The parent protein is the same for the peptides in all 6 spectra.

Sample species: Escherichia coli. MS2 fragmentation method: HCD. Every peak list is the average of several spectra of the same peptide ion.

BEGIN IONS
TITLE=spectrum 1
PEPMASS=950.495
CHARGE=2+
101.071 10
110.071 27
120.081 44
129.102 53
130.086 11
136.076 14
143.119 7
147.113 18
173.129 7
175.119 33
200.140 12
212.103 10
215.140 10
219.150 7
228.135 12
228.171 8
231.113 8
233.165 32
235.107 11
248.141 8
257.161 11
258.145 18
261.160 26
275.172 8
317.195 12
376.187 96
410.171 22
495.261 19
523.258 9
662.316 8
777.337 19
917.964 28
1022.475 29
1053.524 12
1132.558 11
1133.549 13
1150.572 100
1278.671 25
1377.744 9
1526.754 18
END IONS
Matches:
1. IFDFVKPGVITGDDVQK with a sodium ion in place of a proton (+21.982 Da) (unlocalised) | 0.99
Annotated peaks:
1150.57  y11
376.19  b3
129.10  y1-H2O
120.08  imm(F)
233.17  a2
261.16  b2
1278.67  y12
410.17  internal FDF
495.26  a4
1526.75  b14
258.15  y2-NH3
147.11  y1
1133.55  y11-NH3
200.14  internal VQ-CO
228.14  internal VQ
1053.52  y10
130.09  y1-NH3
1132.56  y11-H2O
257.16  y2-H2O
215.14  internal IT
101.07  imm(Q)
1377.74  y13
523.26  b4
228.17  internal VK
275.17  y2

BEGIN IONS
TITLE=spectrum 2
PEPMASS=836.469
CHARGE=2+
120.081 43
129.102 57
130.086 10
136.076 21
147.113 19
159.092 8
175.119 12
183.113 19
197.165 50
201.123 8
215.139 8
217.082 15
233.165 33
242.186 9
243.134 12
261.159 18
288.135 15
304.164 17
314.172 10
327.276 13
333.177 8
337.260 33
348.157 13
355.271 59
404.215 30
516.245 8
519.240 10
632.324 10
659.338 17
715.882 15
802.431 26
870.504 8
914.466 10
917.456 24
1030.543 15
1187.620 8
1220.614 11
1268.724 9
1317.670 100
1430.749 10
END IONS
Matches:
1. KLLPW(kyn)IDGLLDAGEK | 0.99
Annotated peaks:
1317.67  y12
355.27  b3
129.10  y1-H2O
337.26  b3-H2O
404.22  y4
802.43  y8
917.46  y9
147.11  y1
659.34  y12++
304.16  internal W(kyn)I
288.14  internal PW(kyn)
1030.54  y10
715.88  y13++
327.28  a3
1220.61  y11
1430.75  y13
130.09  y1-NH3
519.24  y5
632.32  y6
242.19  b2
1268.72  b11
333.18  y3
870.50  b7
516.25  internal PW(kyn)ID
159.09  imm(W)

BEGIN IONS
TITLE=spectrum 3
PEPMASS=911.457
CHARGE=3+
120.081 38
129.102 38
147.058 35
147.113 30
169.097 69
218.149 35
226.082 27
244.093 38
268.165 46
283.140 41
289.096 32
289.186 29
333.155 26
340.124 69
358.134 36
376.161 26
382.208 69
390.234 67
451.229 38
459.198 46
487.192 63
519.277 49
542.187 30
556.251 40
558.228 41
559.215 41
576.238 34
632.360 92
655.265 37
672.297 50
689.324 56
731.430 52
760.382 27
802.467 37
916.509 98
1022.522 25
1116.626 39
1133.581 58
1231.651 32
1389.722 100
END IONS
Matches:
1. ENNFALPAVNC(pam)VGTDSINAVLETAAK | 0.99
Annotated peaks:
1389.72  y14
916.51  y9
632.36  y6
169.10  internal PA
382.21  internal PAVN
340.12  b3-H2O
390.23  y4
487.19  b4-H2O
689.32  b6
731.43  y7
672.30  b6-NH3
519.28  y5
459.20  internal AVNC(pam)
268.17  internal PAV
558.23  b5-H2O
559.22  b5-NH3
556.25  internal PAVNC(pam)
1116.63  y11
244.09  b2
120.08  imm(F)
129.10  y1-H2O
802.47  y8
358.13  b3
218.15  y2
576.24  b5
1231.65  y12
289.10  internal NC(pam)
147.11  y1
289.19  y3
226.08  b2-H2O
376.16  internal NNF
333.16  internal NFA
1022.52  y20++

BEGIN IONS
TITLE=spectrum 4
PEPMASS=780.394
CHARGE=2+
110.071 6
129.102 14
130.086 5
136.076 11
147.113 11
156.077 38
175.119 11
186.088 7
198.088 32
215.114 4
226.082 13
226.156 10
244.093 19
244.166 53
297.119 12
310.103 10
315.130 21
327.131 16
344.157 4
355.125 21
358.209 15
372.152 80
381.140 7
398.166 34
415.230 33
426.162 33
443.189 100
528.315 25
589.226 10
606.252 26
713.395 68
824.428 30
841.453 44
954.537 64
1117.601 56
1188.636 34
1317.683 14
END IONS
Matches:
1. (cam)-ANEAYLQGQLGNPK | 0.95
Annotated peaks:
443.19  b4
372.15  b3
713.40  y7
954.54  y9
1117.60  y10
244.17  y2
841.45  y8
1188.64  y11
415.23  y4
426.16  b4-NH3
824.43  y8-NH3
606.25  b5
528.32  y5
315.13  internal NEA
355.13  b3-NH3
244.09  internal NE
358.21  y3
129.10  y1-H2O
1317.68  y12
226.08  b2-NH3
297.12  internal NEA-H2O
136.08  imm(Y)
147.11  y1
226.16  y2-H2O
589.23  b5-NH3
186.09  internal QG
130.09  y1-NH3
215.11  a2
344.16  a3

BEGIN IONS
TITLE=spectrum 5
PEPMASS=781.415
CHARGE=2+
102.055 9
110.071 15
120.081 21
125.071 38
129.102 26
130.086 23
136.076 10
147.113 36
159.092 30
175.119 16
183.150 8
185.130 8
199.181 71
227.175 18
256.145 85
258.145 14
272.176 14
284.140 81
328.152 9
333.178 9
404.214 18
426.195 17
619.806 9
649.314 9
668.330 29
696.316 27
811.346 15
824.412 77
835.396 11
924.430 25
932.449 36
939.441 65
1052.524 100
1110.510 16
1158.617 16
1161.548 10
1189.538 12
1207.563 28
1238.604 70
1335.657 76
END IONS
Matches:
1. LLPWIDGLLDAGEK + a sodium ion in place of a proton (+21.982 Da) (site open) | 0.99
Annotated peaks:
1052.52  y10
256.15  internal PW-CO
284.14  internal PW
1335.66  y12
199.18  a2
1238.60  y11
939.44  y9
147.11  y1
159.09  imm(W)
668.33  y12++
129.10  y1-H2O
130.09  y1-NH3
404.21  y4
227.18  b2
1158.62  b10
258.15  y2-H2O
333.18  y3
619.81  y11++
102.06  imm(E)

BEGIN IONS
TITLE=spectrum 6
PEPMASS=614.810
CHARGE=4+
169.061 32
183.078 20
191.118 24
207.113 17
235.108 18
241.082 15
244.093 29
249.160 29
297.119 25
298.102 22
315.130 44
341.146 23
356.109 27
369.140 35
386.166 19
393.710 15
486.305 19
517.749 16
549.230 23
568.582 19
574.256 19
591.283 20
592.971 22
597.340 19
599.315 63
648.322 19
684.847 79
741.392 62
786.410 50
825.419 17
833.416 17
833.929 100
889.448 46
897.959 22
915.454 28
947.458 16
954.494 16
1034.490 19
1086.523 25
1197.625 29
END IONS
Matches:
1. ANEAYLQGQLGNPKGED(cam)QPNKK | 0.95
Annotated peaks:
833.93  y15++
684.85  y12++
599.32  y10++
741.39  y13++
786.41  y6
889.45  y16-NH3++
315.13  b3
369.14  b4-NH3
169.06  b2-NH3
1197.63  y10
244.09  internal NE
915.45  y7
297.12  b3-H2O
549.23  b5
897.96  y16++
298.10  b3-NH3
597.34  y5-NH3
486.31  y4
386.17  b4
1034.49  b19++
235.11  internal AY
207.11  internal AY-CO
825.42  y15-NH3++
954.49  y17++
393.71  y6++

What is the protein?
Fructose-bisphosphate aldolase class 2 (fbaA, P0AB71).

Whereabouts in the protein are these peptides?
IFDFVKPGVITGDDVQK (4-20), ENNFALPAVNCVGTDSINAVLETAAK (27-52), KLLPWIDGLLDAGEK (115-129), LLPWIDGLLDAGEK (116-129), ANEAYLQGQLGNPK (306-319), ANEAYLQGQLGNPKGEDQPNKK (306-327).

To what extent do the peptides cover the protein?
80 of its 359 residues (22%).